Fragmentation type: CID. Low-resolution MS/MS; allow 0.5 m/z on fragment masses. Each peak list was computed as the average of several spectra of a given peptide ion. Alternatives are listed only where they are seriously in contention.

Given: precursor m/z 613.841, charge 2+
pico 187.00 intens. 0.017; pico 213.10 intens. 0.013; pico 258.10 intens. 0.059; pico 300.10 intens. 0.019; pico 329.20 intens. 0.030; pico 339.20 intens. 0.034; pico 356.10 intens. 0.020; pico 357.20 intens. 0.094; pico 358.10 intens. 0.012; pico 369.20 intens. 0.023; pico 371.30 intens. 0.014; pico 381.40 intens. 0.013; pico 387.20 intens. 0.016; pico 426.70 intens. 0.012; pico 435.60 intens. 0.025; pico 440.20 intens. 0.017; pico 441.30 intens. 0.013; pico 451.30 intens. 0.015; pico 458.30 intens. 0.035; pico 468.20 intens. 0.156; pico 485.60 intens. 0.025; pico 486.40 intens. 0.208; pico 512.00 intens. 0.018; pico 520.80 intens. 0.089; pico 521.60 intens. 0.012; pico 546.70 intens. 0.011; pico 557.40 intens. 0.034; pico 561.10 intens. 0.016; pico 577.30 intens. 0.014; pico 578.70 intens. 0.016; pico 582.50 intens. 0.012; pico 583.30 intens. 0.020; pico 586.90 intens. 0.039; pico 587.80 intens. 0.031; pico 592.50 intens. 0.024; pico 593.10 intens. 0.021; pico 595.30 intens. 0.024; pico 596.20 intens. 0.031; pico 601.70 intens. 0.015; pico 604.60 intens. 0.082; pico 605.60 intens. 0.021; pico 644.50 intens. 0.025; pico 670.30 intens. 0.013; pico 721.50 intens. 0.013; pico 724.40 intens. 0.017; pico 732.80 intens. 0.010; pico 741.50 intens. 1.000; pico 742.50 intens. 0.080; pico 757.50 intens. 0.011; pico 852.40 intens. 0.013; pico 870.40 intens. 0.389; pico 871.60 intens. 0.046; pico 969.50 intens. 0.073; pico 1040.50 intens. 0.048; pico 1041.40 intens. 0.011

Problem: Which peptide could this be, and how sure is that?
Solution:
#1 SVAVEPSPATLR (confident)

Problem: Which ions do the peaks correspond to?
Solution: b3 = 258.10, a4 = 329.20, b4-H2O = 339.20, b4 = 357.20, b4 M+1 = 358.10, a5 = 458.30, b5-H2O = 468.20, b5 = 486.40, y10++ = 520.80, y5 = 557.40, parent-H2O++ = 604.60, y6 = 644.50, y7 = 741.50, y7 M+1 = 742.50, y8 = 870.40, y8 M+1 = 871.60, y9 = 969.50, y10 = 1040.50, y10 M+1 = 1041.40

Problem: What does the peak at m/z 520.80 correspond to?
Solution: mz=520.80; ion=y10++; description=the last 10 residues (AVEPSPATLR), charge 2+

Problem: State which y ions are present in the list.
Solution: y5, y6, y7, y8, y9 and y10.

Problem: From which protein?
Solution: Phosphoribosylaminoimidazole carboxylase (ade6, P15567), residues 88 to 99.